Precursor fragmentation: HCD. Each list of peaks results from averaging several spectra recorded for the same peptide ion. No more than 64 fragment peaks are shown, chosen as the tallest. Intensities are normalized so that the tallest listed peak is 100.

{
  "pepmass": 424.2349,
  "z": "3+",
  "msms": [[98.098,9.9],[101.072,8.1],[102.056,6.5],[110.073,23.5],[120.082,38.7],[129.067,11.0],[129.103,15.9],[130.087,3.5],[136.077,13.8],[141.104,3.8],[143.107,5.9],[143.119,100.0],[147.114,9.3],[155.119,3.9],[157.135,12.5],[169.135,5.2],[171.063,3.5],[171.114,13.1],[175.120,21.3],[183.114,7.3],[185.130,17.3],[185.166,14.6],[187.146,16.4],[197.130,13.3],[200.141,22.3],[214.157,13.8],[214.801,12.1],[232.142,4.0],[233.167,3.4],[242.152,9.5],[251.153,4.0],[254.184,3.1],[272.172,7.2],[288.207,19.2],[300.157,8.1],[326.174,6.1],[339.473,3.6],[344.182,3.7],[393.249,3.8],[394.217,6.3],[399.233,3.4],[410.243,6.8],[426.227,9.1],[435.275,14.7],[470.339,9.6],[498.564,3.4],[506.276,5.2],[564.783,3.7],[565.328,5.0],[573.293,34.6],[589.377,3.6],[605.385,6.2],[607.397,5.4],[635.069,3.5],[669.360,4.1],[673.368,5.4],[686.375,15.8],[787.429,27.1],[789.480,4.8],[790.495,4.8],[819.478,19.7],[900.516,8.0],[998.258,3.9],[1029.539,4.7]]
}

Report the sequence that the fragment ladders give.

Converting the precursor at m/z 424.2349 (3+) to neutral mass gives 1269.683 Da.

y ions, from the C-terminus, starting at water plus a proton (19.018):
y1 175.120: +156.102 = R
y2 232.142: +57.022 = G
y? 426.227: +194.085 = a gap, perhaps G + H
y? 573.293: +147.066 = F
y? 686.375: +113.082 = L/I
y? 787.429: +101.054 = T
y? 900.516: +113.087 = L/I
Remainder from the last y ion to MH+: 370.17 = a gap (residues unknown)

b ladder, starting at 1.007 for a proton, read from the N-terminus:
b? 129.067: +128.060 = a gap, perhaps Q, or A + G
b? 242.152: +113.085 = L/I

Across the two ladders, b 242.152 to the complement of y 900.516: 129.03 = E

Result: <128.060>LELTLF<194.085>GR, incomplete where a mass is shown. Leu and Ile weigh the same, so both are written L.

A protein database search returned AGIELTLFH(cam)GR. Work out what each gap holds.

128.060 Da is AG, whose residues add up to 128.059.
194.085 Da is H(cam), whose residues add up to 194.080.
Whole peptide: calculated 1269.683 Da, measured 1269.683.

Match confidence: near certain, 99%
Fragment matches:
a2	101.072
Imm-E	102.056
Imm-H	110.073
Imm-F	120.082
b2	129.067
y1	175.120
a3	214.157
y2	232.142
b3	242.152
int(GIE)	300.157
int(ELT-H2O)	326.174
int(ELT)	344.182
y6^2	394.217
y3	426.227
y8-H2O^2	506.276
y4	573.293
y5-NH3	669.360
y5	686.375
y6	787.429
y7	900.516